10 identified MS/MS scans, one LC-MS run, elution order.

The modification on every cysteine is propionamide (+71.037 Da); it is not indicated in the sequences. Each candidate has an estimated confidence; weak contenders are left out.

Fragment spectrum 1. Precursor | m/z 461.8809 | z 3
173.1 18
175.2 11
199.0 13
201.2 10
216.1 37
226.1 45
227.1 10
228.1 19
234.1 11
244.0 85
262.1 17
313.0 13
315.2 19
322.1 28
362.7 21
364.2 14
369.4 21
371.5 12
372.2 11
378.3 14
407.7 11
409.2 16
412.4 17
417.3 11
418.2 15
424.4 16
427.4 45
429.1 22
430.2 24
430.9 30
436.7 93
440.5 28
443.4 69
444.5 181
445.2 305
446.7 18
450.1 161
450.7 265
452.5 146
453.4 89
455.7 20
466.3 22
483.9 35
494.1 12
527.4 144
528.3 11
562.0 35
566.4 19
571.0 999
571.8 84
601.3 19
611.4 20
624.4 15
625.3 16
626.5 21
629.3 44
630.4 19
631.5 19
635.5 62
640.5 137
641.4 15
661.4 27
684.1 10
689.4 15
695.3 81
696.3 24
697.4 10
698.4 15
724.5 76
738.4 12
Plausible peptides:
- NESSSHIYGYAR, secure
Mods: none
Formula: C59H86N18O21
Calculated mass: 1382.6215 Da
Share of listed intensity explained: 44%
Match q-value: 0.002
Order taken from the database: H6-I7, G9-R12
Peak assignments: 571.0 is y10++; 450.7 is b8-H2O++; 527.4 is y9++; 244.0 is b2; 635.5 is y11++; 226.1 is b2-H2O; 629.3 is y5; 216.1 is a2; 483.9 is y8++; 440.5 is y7++; 466.3 is y4; 630.4 is y5 M+1

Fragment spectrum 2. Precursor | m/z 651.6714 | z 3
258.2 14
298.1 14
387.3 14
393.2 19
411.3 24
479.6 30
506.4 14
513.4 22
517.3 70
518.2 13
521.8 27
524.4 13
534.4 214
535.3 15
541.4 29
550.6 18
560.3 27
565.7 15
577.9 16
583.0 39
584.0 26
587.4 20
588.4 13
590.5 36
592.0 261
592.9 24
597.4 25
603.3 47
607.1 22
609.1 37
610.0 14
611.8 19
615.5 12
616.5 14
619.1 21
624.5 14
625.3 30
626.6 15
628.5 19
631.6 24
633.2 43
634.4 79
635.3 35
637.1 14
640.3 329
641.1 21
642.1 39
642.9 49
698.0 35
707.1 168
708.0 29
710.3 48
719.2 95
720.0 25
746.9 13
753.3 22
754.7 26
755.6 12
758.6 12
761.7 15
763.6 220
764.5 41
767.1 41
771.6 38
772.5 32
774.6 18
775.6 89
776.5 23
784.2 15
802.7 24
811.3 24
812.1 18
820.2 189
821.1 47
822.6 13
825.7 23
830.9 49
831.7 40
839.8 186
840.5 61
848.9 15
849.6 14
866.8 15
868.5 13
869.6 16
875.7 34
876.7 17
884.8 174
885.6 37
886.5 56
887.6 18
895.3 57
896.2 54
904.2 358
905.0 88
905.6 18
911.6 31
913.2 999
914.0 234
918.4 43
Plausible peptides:
- KGELLTEDRHQELQEK, secure
Mods: none
Formula: C82H137N25O30
Calculated mass: 1951.9963 Da
Share of listed intensity explained: 53%
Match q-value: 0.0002
Order taken from the database: T6-E7, H10-E12
Peak assignments: 913.2 is y15++; 904.2 is b15++; 592.0 is y9++; 763.6 is y12++; 534.4 is y8++; 820.2 is y13++; 839.8 is b14++; 884.8 is y14++; 707.1 is y11++; 719.2 is b12++; 775.6 is b13++; 517.3 is y4; 886.5 is b8; 911.6 is y7; 541.4 is b5; 887.6 is b8 M+1; 518.2 is y4 M+1

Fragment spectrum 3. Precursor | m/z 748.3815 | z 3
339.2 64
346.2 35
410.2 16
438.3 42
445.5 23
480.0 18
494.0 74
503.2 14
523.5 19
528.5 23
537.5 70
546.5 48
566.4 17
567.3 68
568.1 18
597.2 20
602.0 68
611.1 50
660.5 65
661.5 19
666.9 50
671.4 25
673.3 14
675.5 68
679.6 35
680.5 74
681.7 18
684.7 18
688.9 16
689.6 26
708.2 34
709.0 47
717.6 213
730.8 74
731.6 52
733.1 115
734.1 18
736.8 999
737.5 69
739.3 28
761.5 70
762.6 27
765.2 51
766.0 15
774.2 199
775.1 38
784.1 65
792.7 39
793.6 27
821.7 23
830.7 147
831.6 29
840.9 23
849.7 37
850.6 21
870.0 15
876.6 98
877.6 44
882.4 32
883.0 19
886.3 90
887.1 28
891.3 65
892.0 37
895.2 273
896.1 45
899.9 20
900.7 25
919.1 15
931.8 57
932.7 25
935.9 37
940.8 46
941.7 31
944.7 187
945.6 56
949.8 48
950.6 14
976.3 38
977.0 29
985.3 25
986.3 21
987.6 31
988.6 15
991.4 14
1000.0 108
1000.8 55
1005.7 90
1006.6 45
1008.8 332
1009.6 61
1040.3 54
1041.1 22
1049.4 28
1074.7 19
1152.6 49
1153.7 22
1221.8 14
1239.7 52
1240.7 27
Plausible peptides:
- QVQVEIIGHSFEDTNTVAQK, secure
Mods: none
Formula: C97H155N27O34
Calculated mass: 2242.1230 Da
Share of listed intensity explained: 37%
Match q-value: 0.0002
Order taken from the database: Q1-V2, G8-H9, N15-T16, A18-K20
Peak assignments: 1008.8 is y18++; 895.2 is y16++; 717.6 is y13++; 774.2 is y14++; 944.7 is y17++; 830.7 is y15++; 733.1 is b13-H2O++; 876.6 is y8; 886.3 is y16-H2O++; 1005.7 is y9; 761.5 is y7; 660.5 is y6; 1239.7 is y11; 1152.6 is y10; 1006.6 is y9 M+1; 877.6 is y8 M+1; 346.2 is y3; 762.6 is y7 M+1; 1240.7 is y11 M+1; 445.5 is y4; 1153.7 is y10 M+1; 661.5 is y6 M+1

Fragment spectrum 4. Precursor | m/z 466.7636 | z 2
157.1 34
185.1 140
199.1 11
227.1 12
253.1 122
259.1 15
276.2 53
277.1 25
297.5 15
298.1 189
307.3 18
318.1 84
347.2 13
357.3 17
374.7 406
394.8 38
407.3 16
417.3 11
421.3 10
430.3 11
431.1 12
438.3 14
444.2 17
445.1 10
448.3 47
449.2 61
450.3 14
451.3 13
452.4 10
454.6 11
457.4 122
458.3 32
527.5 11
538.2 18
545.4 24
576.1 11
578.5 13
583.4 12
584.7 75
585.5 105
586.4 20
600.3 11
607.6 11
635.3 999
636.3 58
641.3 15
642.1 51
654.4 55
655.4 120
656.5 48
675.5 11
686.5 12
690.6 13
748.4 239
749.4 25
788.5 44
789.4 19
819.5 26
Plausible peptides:
- LALPSFER, secure
Mods: none
Formula: C43H69N11O12
Calculated mass: 931.5127 Da
Share of listed intensity explained: 63%
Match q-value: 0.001
Order taken from the database: P4-R8
Peak assignments: 635.3 is y5; 374.7 is y6++; 748.4 is y6; 298.1 is b3; 185.1 is b2; 457.4 is precursor-H2O++; 318.1 is y5++; 636.3 is y5 M+1; 819.5 is y7; 749.4 is y6 M+1

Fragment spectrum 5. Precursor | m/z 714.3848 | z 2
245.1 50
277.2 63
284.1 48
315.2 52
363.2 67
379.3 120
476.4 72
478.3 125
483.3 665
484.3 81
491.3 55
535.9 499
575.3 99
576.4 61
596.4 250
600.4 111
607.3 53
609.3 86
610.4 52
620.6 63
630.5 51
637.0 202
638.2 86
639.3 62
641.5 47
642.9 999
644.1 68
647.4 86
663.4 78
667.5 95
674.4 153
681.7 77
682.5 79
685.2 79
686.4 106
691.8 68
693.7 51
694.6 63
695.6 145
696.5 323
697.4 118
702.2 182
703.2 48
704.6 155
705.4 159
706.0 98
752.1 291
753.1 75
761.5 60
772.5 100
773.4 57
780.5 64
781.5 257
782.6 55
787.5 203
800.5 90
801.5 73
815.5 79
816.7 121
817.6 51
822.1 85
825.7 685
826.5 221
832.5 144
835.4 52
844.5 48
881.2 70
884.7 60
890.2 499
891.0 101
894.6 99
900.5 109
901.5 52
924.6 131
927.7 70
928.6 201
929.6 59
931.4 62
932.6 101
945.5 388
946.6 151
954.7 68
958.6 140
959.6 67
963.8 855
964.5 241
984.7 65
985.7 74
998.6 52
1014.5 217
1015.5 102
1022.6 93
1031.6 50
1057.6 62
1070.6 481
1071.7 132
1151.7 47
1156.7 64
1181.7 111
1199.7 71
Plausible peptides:
- YLEQLNALPNPR, secure
Mods: none
Formula: C64H102N18O19
Calculated mass: 1426.7569 Da
Share of listed intensity explained: 22%
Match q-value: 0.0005
Order taken from the database: Y1-L2, P9-N10, P11-R12
Peak assignments: 483.3 is y4; 945.5 is b8; 781.5 is y7; 596.4 is y5; 928.6 is b8-NH3; 705.4 is precursor-H2O++; 946.6 is b8 M+1; 832.5 is b7; 894.6 is y8; 667.5 is y6; 1022.6 is y9; 647.4 is b5; 484.3 is y4 M+1; 815.5 is b7-NH3; 1156.7 is b10; 277.2 is b2; 761.5 is b6; 929.6 is b8-NH3 M+1; 782.6 is y7 M+1; 630.5 is b5-NH3; 1151.7 is y10

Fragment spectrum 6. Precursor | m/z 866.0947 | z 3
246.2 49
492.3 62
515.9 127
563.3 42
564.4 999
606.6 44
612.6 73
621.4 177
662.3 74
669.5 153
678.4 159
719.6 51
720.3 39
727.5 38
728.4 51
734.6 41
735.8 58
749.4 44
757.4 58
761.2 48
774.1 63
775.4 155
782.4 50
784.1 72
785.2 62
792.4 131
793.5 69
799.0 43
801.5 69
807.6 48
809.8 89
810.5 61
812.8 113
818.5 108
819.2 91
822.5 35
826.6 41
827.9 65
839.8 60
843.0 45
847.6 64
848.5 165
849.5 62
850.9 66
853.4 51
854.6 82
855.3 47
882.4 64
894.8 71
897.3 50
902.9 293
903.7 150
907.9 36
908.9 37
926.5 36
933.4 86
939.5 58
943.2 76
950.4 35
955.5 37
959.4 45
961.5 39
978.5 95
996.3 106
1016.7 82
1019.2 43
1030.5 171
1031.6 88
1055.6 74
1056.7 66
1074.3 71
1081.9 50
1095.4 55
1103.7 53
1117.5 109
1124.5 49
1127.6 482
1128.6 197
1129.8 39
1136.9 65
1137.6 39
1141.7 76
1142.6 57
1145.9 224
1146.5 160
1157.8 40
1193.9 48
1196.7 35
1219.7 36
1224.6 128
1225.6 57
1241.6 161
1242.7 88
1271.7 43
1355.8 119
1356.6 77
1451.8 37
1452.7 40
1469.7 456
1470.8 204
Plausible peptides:
- YNITNSVWYTLNPPPSSVTTDAR, secure
Mods: none
Formula: C116H174N30O38
Calculated mass: 2595.2605 Da
Share of listed intensity explained: 53%
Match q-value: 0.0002
Order taken from the database: Y1-I3, S6-V7, T10-L11, P15-S16, S17-V18, T19-D21, A22-R23
Peak assignments: 564.4 is y11++; 1127.6 is y11; 1469.7 is b12; 902.9 is y16++; 1470.8 is b12 M+1; 1128.6 is y11 M+1; 621.4 is y12++; 1030.5 is y10; 1241.6 is y12; 669.5 is b11-H2O++ or y13-NH3++; 792.4 is b7; 1224.6 is b10-H2O or y12-NH3; 515.9 is y10++; 1355.8 is b11; 996.3 is y18++; 978.5 is b8; 809.8 is y15++; 1031.6 is y10 M+1; 933.4 is y9; 1356.6 is b11 M+1; 1141.7 is b9; 793.5 is b7 M+1; 492.3 is b4; 1142.6 is b9 M+1; 1103.7 is y20++; 728.4 is y14++; 1124.5 is b9-NH3; 246.2 is y2; 749.4 is y7; 563.3 is y5; 1452.7 is b12-NH3; 961.5 is b8-NH3; 1451.8 is b12-H2O

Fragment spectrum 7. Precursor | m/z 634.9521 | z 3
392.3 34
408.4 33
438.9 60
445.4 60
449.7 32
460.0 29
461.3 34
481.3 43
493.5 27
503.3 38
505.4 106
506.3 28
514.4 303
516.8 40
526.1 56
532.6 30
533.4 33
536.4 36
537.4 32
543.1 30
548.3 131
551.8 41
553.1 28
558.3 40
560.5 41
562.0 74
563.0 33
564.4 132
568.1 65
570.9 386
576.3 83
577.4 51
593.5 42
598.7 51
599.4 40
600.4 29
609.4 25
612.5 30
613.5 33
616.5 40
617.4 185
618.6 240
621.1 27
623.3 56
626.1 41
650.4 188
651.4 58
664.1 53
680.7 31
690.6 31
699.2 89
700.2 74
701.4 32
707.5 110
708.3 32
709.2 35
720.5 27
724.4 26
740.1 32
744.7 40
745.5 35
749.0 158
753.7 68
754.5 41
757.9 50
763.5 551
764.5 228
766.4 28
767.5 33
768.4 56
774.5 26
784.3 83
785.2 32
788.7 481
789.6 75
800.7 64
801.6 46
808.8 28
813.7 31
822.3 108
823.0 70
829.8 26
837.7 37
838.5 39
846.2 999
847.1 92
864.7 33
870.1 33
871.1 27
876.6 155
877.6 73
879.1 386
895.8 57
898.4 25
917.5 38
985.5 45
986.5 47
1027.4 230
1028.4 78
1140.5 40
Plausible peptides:
- M[Oxidation]M[Oxidation]DASSENEILNEFLK, secure
Mods: oxidation on M1 and oxidation on M2
Formula: C79H127N19O31S2
Calculated mass: 1901.8387 Da
Share of listed intensity explained: 41%
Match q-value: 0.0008
Order taken from the database: M1-A4, S5-E7
Peak assignments: 763.5 is y6; 570.9 is b10++; 879.1 is b15++; 514.4 is b9++; 618.6 is b11-H2O++; 1027.4 is b9; 764.5 is y6 M+1; 650.4 is y5; 749.0 is b13++; 876.6 is y7; 822.3 is b14++; 505.4 is b9-H2O++; 784.3 is b7; 1028.4 is b9 M+1; 877.6 is y7 M+1; 651.4 is y5 M+1; 481.3 is b4; 1140.5 is b10; 536.4 is y4; 785.2 is b7 M+1; 898.4 is b8

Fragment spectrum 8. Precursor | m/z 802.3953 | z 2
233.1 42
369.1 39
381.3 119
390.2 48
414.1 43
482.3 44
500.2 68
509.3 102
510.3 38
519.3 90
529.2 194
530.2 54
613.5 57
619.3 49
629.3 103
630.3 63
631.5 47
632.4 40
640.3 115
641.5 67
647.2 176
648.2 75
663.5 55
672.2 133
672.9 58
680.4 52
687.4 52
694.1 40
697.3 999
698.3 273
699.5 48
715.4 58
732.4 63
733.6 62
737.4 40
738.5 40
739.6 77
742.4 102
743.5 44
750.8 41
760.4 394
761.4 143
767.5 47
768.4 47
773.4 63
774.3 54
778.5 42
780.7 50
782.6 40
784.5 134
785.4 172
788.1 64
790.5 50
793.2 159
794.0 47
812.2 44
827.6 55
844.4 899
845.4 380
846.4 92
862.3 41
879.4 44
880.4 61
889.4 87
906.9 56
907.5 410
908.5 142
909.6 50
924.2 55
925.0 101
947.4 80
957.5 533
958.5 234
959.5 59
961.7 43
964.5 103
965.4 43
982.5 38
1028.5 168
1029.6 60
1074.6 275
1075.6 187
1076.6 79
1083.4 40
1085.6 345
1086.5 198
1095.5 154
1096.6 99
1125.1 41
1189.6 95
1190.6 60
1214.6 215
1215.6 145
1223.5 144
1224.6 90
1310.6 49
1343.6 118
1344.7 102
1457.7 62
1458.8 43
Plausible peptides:
- FLEEGALFGMQSFK, secure
Mods: none
Formula: C75H110N16O21S
Calculated mass: 1602.7752 Da
Share of listed intensity explained: 68%
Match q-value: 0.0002
Order taken from the database: F1-L2
Peak assignments: 697.3 is y6; 844.4 is y7; 957.5 is y8; 907.5 is b8; 760.4 is b7; 845.4 is y7 M+1; 1085.6 is y10; 698.3 is y6 M+1; 958.5 is y8 M+1; 1214.6 is y11; 1086.5 is y10 M+1; 647.2 is b6; 1028.5 is y9; 793.2 is precursor-H2O++; 1095.5 is b10; 1215.6 is y11 M+1; 1223.5 is b11; 761.4 is b7 M+1; 908.5 is b8 M+1; 672.2 is y12++; 381.3 is y3; 1343.6 is y12; 640.3 is y5; 964.5 is b9; 629.3 is b6-H2O; 1344.7 is y12 M+1; 742.4 is b7-H2O; 509.3 is y4; 1096.6 is b10 M+1; 1224.6 is b11 M+1; 519.3 is b4; 889.4 is b8-H2O; 648.2 is b6 M+1; 732.4 is a7; 1457.7 is b13; 1029.6 is y9 M+1; 680.4 is y6-NH3; 1310.6 is b12; 619.3 is a6; 390.2 is b3; 743.5 is b7-H2O M+1; 965.4 is b9 M+1; 1458.8 is b13 M+1; 510.3 is y4 M+1

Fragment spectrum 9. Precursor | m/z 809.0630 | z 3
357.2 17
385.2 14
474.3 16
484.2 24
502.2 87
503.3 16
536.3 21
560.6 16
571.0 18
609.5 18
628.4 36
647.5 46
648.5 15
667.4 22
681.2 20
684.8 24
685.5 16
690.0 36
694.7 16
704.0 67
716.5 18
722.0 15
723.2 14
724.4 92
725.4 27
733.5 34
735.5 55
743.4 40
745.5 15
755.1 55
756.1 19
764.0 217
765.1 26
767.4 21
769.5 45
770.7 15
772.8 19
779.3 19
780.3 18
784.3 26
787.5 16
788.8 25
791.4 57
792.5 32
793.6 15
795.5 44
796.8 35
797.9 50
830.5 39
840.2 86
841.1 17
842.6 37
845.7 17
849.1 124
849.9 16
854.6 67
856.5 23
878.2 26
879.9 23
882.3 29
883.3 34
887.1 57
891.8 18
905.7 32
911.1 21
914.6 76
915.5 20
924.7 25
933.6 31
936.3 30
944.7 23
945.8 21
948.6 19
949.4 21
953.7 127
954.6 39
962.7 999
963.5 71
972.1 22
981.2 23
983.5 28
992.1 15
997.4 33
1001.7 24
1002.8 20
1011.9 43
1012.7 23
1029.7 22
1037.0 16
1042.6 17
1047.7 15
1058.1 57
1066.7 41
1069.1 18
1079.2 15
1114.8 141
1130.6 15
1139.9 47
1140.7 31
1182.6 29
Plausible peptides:
- SDSLVPANDPSVLFTSAGMNQFK, secure
Mods: none
Formula: C106H165N27O36S
Calculated mass: 2424.1631 Da
Share of listed intensity explained: 38%
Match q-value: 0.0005
Order taken from the database: S1-V5, P6-D9, P10-V12, L13-F14, T15-S16, N20-K23
Peak assignments: 962.7 is y18++; 764.0 is y14++; 953.7 is y18-H2O++; 724.4 is y6; 502.2 is b5; 795.5 is y7; 1182.6 is b12; 983.5 is y9; 725.4 is y6 M+1; 667.4 is y5; 536.3 is y4; 503.3 is b5 M+1

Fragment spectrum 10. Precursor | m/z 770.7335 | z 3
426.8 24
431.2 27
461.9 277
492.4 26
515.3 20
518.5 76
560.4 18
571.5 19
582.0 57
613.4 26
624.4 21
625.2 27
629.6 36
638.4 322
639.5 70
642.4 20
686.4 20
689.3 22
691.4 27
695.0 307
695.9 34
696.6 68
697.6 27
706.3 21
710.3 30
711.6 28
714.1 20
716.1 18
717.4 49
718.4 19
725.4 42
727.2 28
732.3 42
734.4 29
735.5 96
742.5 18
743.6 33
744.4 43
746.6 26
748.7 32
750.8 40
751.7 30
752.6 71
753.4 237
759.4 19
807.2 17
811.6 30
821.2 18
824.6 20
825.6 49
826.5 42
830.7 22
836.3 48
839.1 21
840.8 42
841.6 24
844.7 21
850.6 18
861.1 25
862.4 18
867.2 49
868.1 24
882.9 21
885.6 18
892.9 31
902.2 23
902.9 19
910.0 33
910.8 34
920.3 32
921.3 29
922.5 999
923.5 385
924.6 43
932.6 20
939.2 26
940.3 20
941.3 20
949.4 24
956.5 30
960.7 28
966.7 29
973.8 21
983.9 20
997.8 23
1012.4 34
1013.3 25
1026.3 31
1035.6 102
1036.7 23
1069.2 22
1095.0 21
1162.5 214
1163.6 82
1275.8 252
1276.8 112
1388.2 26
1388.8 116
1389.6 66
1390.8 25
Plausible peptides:
- EGLMFGEGVLEILPEGFGFLR, secure
Mods: none
Formula: C108H164N24O30S
Calculated mass: 2309.1766 Da
Share of listed intensity explained: 55%
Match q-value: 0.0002
Order taken from the database: E1-M4, F5-E11, E15-F17, G18-R21
Peak assignments: 922.5 is y8; 923.5 is y8 M+1; 638.4 is b12++; 695.0 is b13++; 461.9 is y8++; 1275.8 is b12; 1162.5 is b11; 1388.8 is b13; 1276.8 is b12 M+1; 1035.6 is y9; 1163.6 is b11 M+1; 1389.6 is b13 M+1; 825.6 is y7; 431.2 is b4; 492.4 is y4; 1036.7 is y9 M+1

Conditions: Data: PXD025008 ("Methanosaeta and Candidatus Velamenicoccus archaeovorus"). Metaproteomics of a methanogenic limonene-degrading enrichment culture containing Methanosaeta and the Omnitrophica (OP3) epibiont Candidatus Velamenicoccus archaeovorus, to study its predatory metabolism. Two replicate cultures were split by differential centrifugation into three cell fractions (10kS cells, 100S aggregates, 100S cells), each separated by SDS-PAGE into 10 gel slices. Recorded for this sample: run type: fraction series; organism: Methanosaeta and Candidatus Velamenicoccus archaeovorus (enrichment culture); material: cells; medium: methanogenic medium with limonene as carbon source; extract: 10 000 S pellet (10kS cells); fraction: gel slice 02. Proteins were cut into peptides with trypsin. Which instrument and fragmentation? LTQ Orbitrap Velos and CID. Fragment masses are of low resolution, good to about 0.5 m/z.